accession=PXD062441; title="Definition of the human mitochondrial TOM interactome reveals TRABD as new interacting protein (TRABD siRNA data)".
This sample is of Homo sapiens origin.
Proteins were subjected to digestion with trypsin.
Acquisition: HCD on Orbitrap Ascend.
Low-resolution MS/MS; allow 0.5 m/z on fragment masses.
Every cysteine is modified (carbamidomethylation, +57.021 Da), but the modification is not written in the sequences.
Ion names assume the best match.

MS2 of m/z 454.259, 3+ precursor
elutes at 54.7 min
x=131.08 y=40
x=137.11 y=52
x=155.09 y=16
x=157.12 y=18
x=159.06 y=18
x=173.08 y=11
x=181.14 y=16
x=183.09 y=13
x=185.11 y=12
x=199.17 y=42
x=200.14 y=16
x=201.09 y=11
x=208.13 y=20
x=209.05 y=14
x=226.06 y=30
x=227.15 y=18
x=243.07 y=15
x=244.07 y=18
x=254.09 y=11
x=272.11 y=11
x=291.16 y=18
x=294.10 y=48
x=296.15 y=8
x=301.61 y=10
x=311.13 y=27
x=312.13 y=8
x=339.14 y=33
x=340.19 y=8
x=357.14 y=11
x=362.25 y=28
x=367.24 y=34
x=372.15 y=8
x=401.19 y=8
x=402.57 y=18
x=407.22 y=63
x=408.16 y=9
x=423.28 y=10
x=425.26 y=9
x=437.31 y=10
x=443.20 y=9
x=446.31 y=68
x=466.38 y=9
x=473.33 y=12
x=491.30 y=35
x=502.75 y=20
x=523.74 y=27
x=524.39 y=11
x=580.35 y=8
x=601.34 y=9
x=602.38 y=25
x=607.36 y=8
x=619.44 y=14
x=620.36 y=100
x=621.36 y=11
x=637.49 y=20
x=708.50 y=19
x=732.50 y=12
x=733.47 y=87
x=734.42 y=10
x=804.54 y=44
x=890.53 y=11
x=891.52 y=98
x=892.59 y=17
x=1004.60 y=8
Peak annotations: 155.09 (y1 +K[Label:13C(6)15N(2)]) | 291.16 (y2 +K[Label:13C(6)15N(2)]) | 362.25 (y3 +A) | 491.30 (y4 +E) | 620.36 (y5 +E) | 733.47 (y6 +L) | 367.24 (y6 2+) | 804.54 (y7 +A) | 891.52 (y8 +S) | 446.31 (y8 2+) | 1004.60 (y9 +I) | 502.75 (y9 2+) | 244.07 (b2 +EN) | 357.14 (b3 +L) | 137.11 (y1-H2O) | 473.33 (y4-H2O) | 602.38 (y5-H2O) | 226.06 (b2-H2O) | 339.14 (b3-H2O) | 621.36 (y5 isotope) | 734.42 (y6 isotope) | 892.59 (y8 isotope)
Interpretation: ENLISALEEAK[Label:13C(6)15N(2)]K[Label:13C(6)15N(2)]
Match confidence: 0.99
Alternatives: none in contention
Mods: a heavy SILAC label on K11 and a heavy SILAC label on K12
Elemental formula: C46[13C]12H101N11[15N]4O21
Theoretical neutral mass: 1359.7580 Da
Matched intensity: 53%
Bonds covered: 10 of 11
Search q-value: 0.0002